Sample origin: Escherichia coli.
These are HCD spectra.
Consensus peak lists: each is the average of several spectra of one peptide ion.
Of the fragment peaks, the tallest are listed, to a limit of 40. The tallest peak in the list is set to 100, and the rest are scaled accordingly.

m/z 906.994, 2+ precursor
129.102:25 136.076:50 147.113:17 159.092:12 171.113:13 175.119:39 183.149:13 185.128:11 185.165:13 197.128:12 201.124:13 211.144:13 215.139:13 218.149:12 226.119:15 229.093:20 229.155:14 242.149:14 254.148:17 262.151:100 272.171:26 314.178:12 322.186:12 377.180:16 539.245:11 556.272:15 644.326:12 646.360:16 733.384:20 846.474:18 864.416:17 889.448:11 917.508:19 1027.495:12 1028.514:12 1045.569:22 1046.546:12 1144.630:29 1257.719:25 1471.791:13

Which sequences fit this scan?
GGNIDVLVQALSGVLN[+0.9840]SR
Confidence: very strong

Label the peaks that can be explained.
175.119 -> y1, 185.128 -> int. AL, 201.124 -> int. LS, 229.093 -> b3, 262.151 -> y2, 377.180 -> y3, 539.245 -> b6-NH3, 556.272 -> b6, 646.360 -> y6, 733.384 -> y7, 846.474 -> y8, 917.508 -> y9, 1045.569 -> y10, 1144.630 -> y11, 1257.719 -> y12, 1471.791 -> y14